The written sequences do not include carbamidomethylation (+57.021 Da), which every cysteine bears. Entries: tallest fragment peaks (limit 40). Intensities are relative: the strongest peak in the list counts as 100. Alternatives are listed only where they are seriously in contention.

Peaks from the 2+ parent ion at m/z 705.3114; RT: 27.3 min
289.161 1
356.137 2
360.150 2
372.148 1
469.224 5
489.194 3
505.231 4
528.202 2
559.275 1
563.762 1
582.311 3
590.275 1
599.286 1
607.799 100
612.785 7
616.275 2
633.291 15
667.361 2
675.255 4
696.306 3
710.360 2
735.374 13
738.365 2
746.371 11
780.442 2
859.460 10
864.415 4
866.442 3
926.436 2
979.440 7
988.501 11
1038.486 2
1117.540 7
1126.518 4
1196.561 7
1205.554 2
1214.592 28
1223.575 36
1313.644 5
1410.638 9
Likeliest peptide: DAPFDEPTSFQR
Posterior probability: 90%
Modifications: none
Monoisotopic mass: 1408.6259 Da
Precursor error: -12.5 ppm
Explained intensity: 24%
Bonds covered: 5 of 11
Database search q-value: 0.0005
Protein: Uncharacterized protein (PDIGIT_LOCUS2437, A0A9W4U526)
Species: Periconia digitata
Identified fragments:
ion	m/z
int PFDE	489.19
b5-H2O	528.20
y9 2+	563.76
b6	675.26
precursor-H2O 2+	696.31
y6	735.37
y7	864.42
y8	979.44
y9	1126.52
y10-H2O	1205.55
y10	1223.58

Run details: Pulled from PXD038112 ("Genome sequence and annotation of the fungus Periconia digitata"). Sample organism: Periconia digitata. Sample details: strain: Y3 (CNCM I-4278); material: mycelium. The proteins were cleaved with trypsin. The instrument in this experiment was timsTOF Pro.